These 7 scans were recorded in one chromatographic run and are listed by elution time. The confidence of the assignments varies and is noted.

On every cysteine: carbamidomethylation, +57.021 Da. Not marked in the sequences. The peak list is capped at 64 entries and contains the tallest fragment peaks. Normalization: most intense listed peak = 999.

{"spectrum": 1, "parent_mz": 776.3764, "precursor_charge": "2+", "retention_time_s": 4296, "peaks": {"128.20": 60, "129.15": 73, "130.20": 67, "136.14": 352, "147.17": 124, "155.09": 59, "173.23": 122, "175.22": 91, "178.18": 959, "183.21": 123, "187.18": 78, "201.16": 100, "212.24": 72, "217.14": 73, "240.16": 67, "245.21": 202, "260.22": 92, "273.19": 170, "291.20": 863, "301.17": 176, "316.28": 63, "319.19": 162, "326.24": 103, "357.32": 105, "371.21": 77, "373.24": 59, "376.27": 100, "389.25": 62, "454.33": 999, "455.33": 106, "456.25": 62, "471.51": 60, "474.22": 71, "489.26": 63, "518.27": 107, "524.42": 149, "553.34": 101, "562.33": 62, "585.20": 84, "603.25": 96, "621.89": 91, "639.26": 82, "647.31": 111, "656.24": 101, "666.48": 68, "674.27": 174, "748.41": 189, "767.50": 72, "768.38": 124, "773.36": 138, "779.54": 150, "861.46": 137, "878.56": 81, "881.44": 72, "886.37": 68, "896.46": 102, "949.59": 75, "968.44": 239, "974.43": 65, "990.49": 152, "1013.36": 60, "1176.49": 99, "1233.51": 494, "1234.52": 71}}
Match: [Acetyl]-YLGGEELTEEEIK
Estimated confidence: likely
Identified fragments: y1-H2O 129.15, imm Y 136.14, y1 147.17, a1 178.18, y2 260.22, a2 291.20, b2-H2O 301.17, b2 319.19, y3-H2O 371.21, b3 376.27, y3 389.25, y4 518.27, b5 562.33, y5 647.31, y6 748.41, precursor-H2O^2 767.50, y7 861.46, y8 990.49, y10 1176.49, y11 1233.51, y11 isotope 1234.52

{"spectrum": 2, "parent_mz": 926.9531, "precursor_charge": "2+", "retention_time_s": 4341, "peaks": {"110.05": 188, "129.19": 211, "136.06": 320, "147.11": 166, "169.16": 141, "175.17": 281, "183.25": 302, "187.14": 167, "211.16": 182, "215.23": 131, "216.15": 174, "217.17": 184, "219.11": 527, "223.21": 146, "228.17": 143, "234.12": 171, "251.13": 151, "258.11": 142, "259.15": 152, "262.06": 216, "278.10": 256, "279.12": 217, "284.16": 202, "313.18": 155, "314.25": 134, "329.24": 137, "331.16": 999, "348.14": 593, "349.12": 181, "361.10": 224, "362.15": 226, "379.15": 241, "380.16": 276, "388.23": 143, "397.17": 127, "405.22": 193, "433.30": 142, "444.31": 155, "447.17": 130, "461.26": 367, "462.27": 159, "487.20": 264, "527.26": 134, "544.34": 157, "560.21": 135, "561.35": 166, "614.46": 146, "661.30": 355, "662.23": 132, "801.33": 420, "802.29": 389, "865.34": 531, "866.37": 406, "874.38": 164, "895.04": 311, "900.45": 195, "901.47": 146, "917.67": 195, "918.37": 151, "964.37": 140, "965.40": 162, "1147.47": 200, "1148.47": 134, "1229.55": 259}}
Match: YN[Deamidated]TLGGVCLNVGCIPSK
Estimated confidence: likely
Not ruled out: YNTLGGVCLNVGCIPSK with an M+1 precursor (long shot); YNTLGGVCLN[Deamidated]VGCIPSK (long shot)
Identified fragments (first sequence): y1 147.11, y2-H2O 216.15, y2 234.12, a2 251.13, b2-NH3 262.06, b2 279.12, y3-H2O 313.18, y3 331.16, b3-H2O 362.15, b3 380.16, y4 444.31, y6 661.30, y6 isotope 662.23, y8 874.38, y10 1147.47, y10 isotope 1148.47, y11-NH3 1229.55

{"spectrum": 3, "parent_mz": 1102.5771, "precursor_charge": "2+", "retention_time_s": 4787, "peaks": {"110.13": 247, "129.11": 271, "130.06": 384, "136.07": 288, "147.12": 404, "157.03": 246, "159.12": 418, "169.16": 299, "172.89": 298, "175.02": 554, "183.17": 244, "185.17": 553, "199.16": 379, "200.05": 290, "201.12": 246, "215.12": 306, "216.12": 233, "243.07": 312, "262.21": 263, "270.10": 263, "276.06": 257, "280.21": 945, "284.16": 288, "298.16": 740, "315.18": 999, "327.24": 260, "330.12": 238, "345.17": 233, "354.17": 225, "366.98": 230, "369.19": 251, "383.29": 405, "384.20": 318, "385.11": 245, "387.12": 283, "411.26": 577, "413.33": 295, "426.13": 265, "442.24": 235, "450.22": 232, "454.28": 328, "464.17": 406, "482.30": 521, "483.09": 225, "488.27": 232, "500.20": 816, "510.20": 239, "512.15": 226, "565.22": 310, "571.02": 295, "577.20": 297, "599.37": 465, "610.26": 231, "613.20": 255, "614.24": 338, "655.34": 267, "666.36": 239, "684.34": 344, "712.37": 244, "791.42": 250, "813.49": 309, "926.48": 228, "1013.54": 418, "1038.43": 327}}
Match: TTPSIIAYTQDGE[Methyl]TLVGQPAK
Estimated confidence: very likely
Theoretical neutral mass: 2203.1372 Da
Share of listed intensity explained: 31%
Cleavages seen: 9 of 20
Identified fragments: y1-H2O 129.11, imm Y 136.07, y1 147.12, a2 175.02, y3 315.18, b4-H2O 369.19, b4 387.12, y5-H2O or b5-H2O 482.30, y5 or b5 500.20, y6 599.37, b6 613.20, b7-H2O 666.36, b7 684.34, y7 712.37, y8 813.49, y10 1013.54

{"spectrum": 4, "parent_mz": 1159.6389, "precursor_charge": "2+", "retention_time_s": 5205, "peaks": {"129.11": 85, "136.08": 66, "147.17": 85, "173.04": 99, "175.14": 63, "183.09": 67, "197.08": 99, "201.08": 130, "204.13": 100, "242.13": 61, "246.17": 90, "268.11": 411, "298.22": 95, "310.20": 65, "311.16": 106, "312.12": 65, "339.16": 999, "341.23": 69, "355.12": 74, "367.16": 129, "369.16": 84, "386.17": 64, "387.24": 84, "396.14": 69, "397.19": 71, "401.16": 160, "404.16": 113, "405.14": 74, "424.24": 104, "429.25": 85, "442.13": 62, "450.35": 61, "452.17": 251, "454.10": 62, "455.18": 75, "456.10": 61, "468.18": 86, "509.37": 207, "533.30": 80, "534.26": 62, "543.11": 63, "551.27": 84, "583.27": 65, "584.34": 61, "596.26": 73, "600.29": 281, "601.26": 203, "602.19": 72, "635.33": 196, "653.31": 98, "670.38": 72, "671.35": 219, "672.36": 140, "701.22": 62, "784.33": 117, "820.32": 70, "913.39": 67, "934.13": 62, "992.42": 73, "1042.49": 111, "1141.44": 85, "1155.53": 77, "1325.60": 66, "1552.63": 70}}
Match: [Delta:H(2)C(2)]-IGAAIGSGIGGLGLIEENHSSLVK
Estimated confidence: very likely
Theoretical neutral mass: 2317.2642 Da
Share of listed intensity explained: 49%
Cleavages seen: 16 of 23
Identified fragments: y1-H2O 129.11, y1 147.17, b2 197.08, y2 246.17, b3 268.11, a4 311.16, b4 339.16, y3-H2O 341.23, a5 424.24, y4-NH3 429.25, b5 452.17, b6 509.37, y5 533.30, b7 596.26, b8-H2O 635.33, b8 653.31, y6 670.38, y7 784.33, y8 913.39, y19^2 934.13, y9 1042.49, y10 1155.53, y12 1325.60

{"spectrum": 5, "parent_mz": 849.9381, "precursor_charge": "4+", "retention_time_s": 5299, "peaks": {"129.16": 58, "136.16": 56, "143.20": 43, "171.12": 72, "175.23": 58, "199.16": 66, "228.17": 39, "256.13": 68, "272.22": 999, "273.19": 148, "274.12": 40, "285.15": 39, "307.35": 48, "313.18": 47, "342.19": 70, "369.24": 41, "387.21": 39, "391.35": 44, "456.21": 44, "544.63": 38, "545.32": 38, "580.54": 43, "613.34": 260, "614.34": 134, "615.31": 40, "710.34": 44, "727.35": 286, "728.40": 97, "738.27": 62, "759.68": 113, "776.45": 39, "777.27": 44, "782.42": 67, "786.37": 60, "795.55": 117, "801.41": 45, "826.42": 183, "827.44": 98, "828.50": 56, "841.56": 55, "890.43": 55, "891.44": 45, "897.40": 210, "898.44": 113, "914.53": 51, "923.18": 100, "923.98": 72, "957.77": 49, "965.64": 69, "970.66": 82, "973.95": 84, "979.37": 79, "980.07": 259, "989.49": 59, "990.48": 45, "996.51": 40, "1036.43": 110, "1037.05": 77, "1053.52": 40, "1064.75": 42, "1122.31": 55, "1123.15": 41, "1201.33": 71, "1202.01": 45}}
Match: [Delta:H(2)C(2)]-TADGKDYLVVATTRPETILGDTGVAVNPEDPR
Estimated confidence: toss-up
Not ruled out: [Delta:H(2)C(2)]-TADGKDYLVVATTRPETLLGDTGVAVNPEDPR (toss-up)
These differ only by I and L, which have the same mass.
Identified fragments (first sequence): imm Y 136.16, a2 171.12, y1 175.23, b2 199.16, y2 272.22, y3-H2O 369.24, y3 387.21, y5 613.34, y6 727.35, y6 isotope 728.40, b14^2 759.68, b7 777.27, y7 826.42, b8 890.43, y8 897.40, y8 isotope 898.44, b17^2 923.18, b18-H2O^2 970.66, b9 989.49, b9 isotope 990.48, y9 996.51, b19^2 or y10-NH3 1036.43, y10 1053.52, b20^2 1064.75, b21^2 1122.31, b23^2 1201.33

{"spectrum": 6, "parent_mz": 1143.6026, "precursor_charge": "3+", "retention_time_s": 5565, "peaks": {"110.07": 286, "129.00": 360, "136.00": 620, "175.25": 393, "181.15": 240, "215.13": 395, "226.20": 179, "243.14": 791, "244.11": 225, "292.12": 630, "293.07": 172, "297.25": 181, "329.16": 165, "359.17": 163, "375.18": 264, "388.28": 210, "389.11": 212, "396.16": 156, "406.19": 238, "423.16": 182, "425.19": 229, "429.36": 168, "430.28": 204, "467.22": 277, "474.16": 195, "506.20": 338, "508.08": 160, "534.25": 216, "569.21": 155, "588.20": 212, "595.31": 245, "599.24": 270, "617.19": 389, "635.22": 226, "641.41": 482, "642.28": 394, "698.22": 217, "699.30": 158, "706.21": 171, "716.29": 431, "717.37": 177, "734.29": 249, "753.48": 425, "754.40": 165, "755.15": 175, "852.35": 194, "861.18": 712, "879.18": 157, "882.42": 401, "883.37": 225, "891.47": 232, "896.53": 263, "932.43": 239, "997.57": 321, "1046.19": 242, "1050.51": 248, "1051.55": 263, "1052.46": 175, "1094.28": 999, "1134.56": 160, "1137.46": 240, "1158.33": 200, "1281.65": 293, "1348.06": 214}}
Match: ELYQTVYSEKPGAVAAPTAGLHFDEPLLAALR with an M+1 precursor
Estimated confidence: near certain
Theoretical neutral mass: 3426.7824 Da
Share of listed intensity explained: 56%
Cleavages seen: 16 of 31
Identified fragments: imm H 110.07, imm Y 136.00, y1 175.25, a2 215.13, b2 243.14, y3 359.17, b3 406.19, y4 430.28, a4 506.20, b4 534.25, b5-H2O 617.19, b5 635.22, y11^2 641.41, b12^2 or y12^2 698.22, b6-H2O 716.29, b6 or b13^2 734.29, y7 753.48, y7 isotope 754.40, y16^2 861.18, y8 882.42, y8 isotope 883.37, y17^2 896.53, y9 997.57, y22^2 1094.28, precursor-H2O^3 1137.46, y23^2 1158.33, y11 1281.65, y26^2 1348.06

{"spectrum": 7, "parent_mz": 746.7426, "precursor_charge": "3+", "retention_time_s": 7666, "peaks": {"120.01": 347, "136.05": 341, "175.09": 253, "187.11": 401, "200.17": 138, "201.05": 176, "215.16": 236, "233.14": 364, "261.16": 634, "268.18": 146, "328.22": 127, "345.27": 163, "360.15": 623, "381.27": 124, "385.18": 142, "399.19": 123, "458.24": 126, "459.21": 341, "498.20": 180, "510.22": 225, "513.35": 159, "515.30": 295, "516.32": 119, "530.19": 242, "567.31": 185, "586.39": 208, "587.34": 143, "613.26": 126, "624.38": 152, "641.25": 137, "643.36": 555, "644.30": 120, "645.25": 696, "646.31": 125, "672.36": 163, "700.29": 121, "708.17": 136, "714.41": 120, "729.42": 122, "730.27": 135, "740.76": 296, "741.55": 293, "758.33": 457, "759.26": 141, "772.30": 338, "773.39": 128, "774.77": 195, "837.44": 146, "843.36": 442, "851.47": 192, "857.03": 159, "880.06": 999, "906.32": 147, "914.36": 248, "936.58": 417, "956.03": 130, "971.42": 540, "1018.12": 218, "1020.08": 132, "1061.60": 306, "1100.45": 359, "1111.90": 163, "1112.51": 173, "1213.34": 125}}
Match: [Delta:H(2)C(2)]-SFVVADIPGLIEGAAEGAGLGIR
Estimated confidence: very likely
Theoretical neutral mass: 2237.2056 Da
Share of listed intensity explained: 51%
Cleavages seen: 17 of 22
Identified fragments: imm F 120.01, y1 175.09, a2 233.14, b2 261.16, y3 345.27, b3 360.15, y4 458.24, b4 459.21, y5-NH3 498.20, y5 515.30, y5 isotope 516.32, b5 530.19, y6 586.39, y7 643.36, y7 isotope 644.30, b6 645.25, b6 isotope 646.31, b7 758.33, b7 isotope 759.26, y8 772.30, y8 isotope 773.39, b8-H2O 837.44, y9 843.36, y10 914.36, y11 971.42, y12 1100.45

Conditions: Sample from Salmonella phage SPN3US. Sample details: material: cells; medium: M9CA medium with glucose. Protein cleavage by trypsin. The data come from Orbitrap Fusion Lumos. Fragment m/z values are accurate only to about 0.5.